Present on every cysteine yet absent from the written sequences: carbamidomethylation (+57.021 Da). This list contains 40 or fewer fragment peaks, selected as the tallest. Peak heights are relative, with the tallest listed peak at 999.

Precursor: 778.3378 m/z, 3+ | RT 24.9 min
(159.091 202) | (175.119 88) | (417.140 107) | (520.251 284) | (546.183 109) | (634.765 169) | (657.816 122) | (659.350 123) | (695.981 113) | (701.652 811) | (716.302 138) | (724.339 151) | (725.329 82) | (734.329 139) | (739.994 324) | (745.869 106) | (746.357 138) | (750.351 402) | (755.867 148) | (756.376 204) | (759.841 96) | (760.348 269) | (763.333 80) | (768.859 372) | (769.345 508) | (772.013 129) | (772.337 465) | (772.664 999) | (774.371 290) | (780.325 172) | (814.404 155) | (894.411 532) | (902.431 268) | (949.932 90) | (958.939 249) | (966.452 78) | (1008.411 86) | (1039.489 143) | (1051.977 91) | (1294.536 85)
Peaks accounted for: 175.119 y1, 659.350 y5, 774.371 y6, 902.431 y7, 1039.489 y8, 520.251 y8²⁺, 657.816 y10²⁺, 750.351 y12²⁺, 814.404 y13²⁺, 894.411 y14²⁺, 958.939 y15²⁺, 1051.977 y16²⁺, 701.652 y16³⁺, 739.994 y17³⁺, 417.140 b3, 546.183 b4, 1294.536 b10, 716.302 b11²⁺, 780.325 b12²⁺, 756.376 y6-H2O, 949.932 y15-H2O²⁺, 772.337 p-H2O³⁺, 772.664 p-NH3³⁺, 159.091 imm W
Shortlist: {"DDWECKGQFQHQDINQER": "near certain, 99%"}
PTMs: only the fixed ones
Formula: C97H141N31O35S
Monoisotopic mass: 2331.9927 Da
Cleavages seen: 12 of 17
Observed mass: 2331.992 Da
Residues the ladder does not order: G7-Q8, F9-Q10, I14-E17

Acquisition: Conditions of this sample: run type: standard. Method used for fragmentation: HCD. The peptides are synthetic standards.